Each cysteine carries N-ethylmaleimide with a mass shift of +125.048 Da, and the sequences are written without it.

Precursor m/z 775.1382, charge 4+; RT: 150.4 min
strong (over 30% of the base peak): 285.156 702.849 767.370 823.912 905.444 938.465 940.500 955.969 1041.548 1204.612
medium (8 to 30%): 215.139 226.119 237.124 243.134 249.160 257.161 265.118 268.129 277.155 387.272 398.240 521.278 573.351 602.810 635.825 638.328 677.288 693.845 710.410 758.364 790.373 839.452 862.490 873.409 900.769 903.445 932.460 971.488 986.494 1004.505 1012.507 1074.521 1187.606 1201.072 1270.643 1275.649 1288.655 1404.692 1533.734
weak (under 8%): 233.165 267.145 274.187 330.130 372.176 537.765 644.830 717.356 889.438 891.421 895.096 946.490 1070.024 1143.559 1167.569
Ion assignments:
215.139 → LT internal
237.124 → TY-CO internal
243.134 → LE internal
249.160 → YL-CO internal
257.161 → a3
265.118 → TY internal
267.145 → b3-H2O
268.129 → b3-NH3
274.187 → y2
277.155 → YL internal
285.156 → b3
330.130 → EEA internal
372.176 → LEE internal
387.272 → y3
398.240 → b4
521.278 → y8++
537.765 → b10++
573.351 → y4
602.810 → y9++
635.825 → b12-H2O++
638.328 → y10++
644.830 → b12++
693.845 → y11-H2O++
702.849 → y11++
710.410 → y5
717.356 → b13-H2O++
758.364 → y12-H2O++
767.370 → y12++
823.912 → y13++
839.452 → y6
900.769 → y22+++
905.444 → y14++
938.465 → y23+++
940.500 → y7
955.969 → y15++
971.488 → y24+++
1012.507 → y16++
1041.548 → y8
1070.024 → y17++
1074.521 → b10
1143.559 → y18++
1187.606 → b11
1201.072 → y19++
1204.612 → y9
1270.643 → b12-H2O
1275.649 → y10
1288.655 → b12
1404.692 → y11
1533.734 → y12
Peptide: NAVIGNKDFDLTYLEEAYTTEHWLVR
Confidence: 0.99
Molecular formula: C141H209N35O44
Theoretical neutral mass: 3096.5193 Da
Matched intensity: 87%
Bonds covered: 21 of 25
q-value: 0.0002
Precursor neutral mass: 3096.524 Da

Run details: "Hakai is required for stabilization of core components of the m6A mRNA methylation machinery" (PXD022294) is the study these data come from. The sample material stems from Drosophila melanogaster. Proteins were proteolysed with trypsin. Data were collected with HCD fragmentation on Q Exactive Plus.